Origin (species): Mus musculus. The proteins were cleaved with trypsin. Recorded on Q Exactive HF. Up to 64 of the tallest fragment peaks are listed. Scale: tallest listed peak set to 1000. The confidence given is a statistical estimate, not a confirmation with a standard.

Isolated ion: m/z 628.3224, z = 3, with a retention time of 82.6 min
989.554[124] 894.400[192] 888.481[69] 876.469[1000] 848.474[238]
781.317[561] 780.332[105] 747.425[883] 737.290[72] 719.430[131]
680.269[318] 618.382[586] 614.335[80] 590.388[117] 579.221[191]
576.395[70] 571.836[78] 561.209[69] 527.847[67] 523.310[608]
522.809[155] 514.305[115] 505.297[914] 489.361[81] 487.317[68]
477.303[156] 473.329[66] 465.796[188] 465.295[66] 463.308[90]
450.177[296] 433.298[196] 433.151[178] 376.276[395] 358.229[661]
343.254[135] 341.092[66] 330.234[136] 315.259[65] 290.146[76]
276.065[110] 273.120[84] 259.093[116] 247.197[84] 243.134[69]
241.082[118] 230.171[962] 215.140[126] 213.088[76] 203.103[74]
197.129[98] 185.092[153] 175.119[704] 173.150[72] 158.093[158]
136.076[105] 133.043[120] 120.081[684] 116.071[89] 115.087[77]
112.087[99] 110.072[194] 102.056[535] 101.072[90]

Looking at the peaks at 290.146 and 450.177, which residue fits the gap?
Gap 160.031: cysteine (C) with carbamidomethylation, residue mass 160.031.

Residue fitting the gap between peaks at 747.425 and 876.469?
For a gap of 129.044, the match is glutamate (E), with residue mass 129.043.

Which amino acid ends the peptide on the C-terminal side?
R (arginine).

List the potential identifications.
[+229.1629]-QFLEELLTTQ[+0.9840]C[+57.0215]DR, probability 99%

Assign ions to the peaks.
101.072 imm Q; 102.056 imm E; 112.087 imm R-NH3; 120.081 imm F; 133.043 imm C(cam); 158.093 y1-NH3; 175.119 y1; 185.092 int TT-H2O; 197.129 int LT-H2O; 203.103 int TT; 215.140 int LT; 230.171 cleaved tag; 241.082 int EE-H2O; 243.134 int LE; 259.093 int EE; 273.120 y2-NH3; 276.065 int C[+57.0215]D; 290.146 y2; 330.234 a1; 358.229 b1; 433.151 y3-NH3; 450.177 y3; 477.303 a2; 505.297 b2; 561.209 y4-H2O; 579.221 y4; 590.388 a3; 618.382 b3; 680.269 y5; 719.430 a4; 747.425 b4; 781.317 y6; 848.474 a5; 876.469 b5; 894.400 y7; 989.554 b6

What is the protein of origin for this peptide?
Myosin regulatory light chain 11 (Myl11, P97457), residues 118 to 130; number of other genes with the same peptide: 1.

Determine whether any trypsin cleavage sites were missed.
No missed sites.